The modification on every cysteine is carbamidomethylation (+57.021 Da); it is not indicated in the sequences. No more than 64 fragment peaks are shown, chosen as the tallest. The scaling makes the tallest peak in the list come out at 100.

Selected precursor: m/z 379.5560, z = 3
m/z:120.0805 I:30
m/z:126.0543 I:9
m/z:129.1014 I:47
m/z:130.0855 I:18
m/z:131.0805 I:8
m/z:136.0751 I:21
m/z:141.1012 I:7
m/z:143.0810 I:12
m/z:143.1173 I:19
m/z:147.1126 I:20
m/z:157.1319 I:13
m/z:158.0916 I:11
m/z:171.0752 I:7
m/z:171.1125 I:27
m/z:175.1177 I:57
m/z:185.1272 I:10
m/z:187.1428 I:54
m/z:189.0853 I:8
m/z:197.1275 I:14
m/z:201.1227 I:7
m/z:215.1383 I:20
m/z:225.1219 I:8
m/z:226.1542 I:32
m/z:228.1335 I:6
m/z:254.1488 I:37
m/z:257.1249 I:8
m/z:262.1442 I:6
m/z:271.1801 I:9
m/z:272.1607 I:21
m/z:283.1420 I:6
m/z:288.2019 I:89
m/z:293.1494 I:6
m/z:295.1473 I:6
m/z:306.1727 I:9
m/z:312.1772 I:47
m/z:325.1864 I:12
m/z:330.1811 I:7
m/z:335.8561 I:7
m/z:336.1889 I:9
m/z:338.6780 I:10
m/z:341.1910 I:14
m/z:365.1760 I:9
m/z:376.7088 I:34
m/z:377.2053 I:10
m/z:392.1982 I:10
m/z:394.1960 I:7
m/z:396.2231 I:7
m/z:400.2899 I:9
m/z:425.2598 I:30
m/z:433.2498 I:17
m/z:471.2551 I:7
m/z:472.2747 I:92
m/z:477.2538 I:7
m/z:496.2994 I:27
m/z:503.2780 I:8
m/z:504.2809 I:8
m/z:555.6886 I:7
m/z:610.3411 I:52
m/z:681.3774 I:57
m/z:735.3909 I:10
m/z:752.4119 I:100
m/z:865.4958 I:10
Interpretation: LGTIAANAIHR - 99%
Mods: none
Theoretical neutral mass: 1135.6462 Da
Intensity explained: 55%
Source protein: Leucine-Rich Repeat protein (lrr-1, Q19988)
Residues: 339-349
Order taken from the database: L1-G2
Peaks accounted for: int(AA) at 143.0810; a2 at 143.1173; int(IA-CO) at 157.1319; y1-NH3 at 158.0916; b2 at 171.1125; y1 at 175.1177; int(IA) at 185.1272; int(TI-CO) at 187.1428; int(TI-H2O) at 197.1275; int(TI) at 215.1383; b3-H2O at 254.1488; int(AAN) at 257.1249; b3 at 272.1607; y2-NH3 at 295.1473; y2 at 312.1772; y6 2+ at 341.1910; y7 2+ at 376.7088; y3 at 425.2598; y8 2+ at 433.2498; y4 at 496.2994; y10-H2O 2+ at 503.2780; y5 at 610.3411; y6 at 681.3774; y7-NH3 at 735.3909; y7 at 752.4119; y8 at 865.4958

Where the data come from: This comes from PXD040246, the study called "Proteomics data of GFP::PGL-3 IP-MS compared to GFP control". The sample is from Caenorhabditis elegans. The sample: material: embryos; treatment: heat stress (26 °C); extract: GFP-Trap immunoprecipitation. The proteins had been digested by trypsin. Note that the data were acquired on Orbitrap Exploris 480 with HCD fragmentation.